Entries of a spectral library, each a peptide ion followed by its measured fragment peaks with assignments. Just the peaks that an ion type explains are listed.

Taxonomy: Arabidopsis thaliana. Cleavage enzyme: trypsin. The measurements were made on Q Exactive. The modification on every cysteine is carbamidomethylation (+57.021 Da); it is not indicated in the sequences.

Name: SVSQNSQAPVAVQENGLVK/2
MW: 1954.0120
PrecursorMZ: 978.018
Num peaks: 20
530.3351 35 y5
585.2628 23 b6-H2O
603.2758 22 b6
659.3755 47 y6
713.3190 25 b7-H2O
770.4118 41 y7-NH3
784.3572 52 b8-H2O
787.4343 107 y7
802.3716 41 b8
886.5045 85 y8
957.5413 140 y9
1056.6104 32 y10
1136.6443 49 y11-NH3
1153.6632 999 y11
1224.7010 402 y12
1335.7347 75 y13-NH3
1352.7576 111 y13
1439.7931 210 y14
1536.8141 40 y15-NH3
1553.8357 147 y15
Assignment confidence: secure

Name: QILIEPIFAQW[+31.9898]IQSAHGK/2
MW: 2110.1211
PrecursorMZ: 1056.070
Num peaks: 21
499.2668 25 y5
579.3518 32 b5-H2O
597.3647 17 b5
652.8267 15 y11^2
740.4047 13 y7
757.8962 57 y13^2
813.4217 17 y14-H2O^2
941.4543 29 y8-NH3
958.4780 39 y8
1047.0627 26 p-H2O^2
1069.5143 23 y9-NH3
1086.5459 43 y9
1157.5779 98 y10
1304.6448 146 y11
1417.7142 46 y12
1496.7568 97 y13-H2O
1514.7791 999 y13
1625.8171 81 y14-H2O
1643.8206 391 y14
1756.9102 163 y15
1870.0024 157 y16
Assignment confidence: probable

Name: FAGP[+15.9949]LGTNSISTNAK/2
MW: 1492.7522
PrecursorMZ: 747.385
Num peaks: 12
433.2418 91 y4
600.8160 128 y12-H2O^2
609.8206 258 y12^2
629.3213 196 y13-H2O^2
638.3276 115 y13^2
720.3877 124 y7
834.4296 250 y8
935.4773 147 y9
974.4785 82 b10
992.5001 999 y10
1105.5769 94 y11
1275.6648 165 y13
Assignment confidence: probable

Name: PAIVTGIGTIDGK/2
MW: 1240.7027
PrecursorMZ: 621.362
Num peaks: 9
533.2915 84 y5
590.3161 310 y6
703.4074 111 y7
760.4198 441 y8
843.4488 157 y9-H2O
861.4718 999 y9
960.5418 720 y10
1073.6274 449 y11
1144.6611 328 y12
Assignment confidence: secure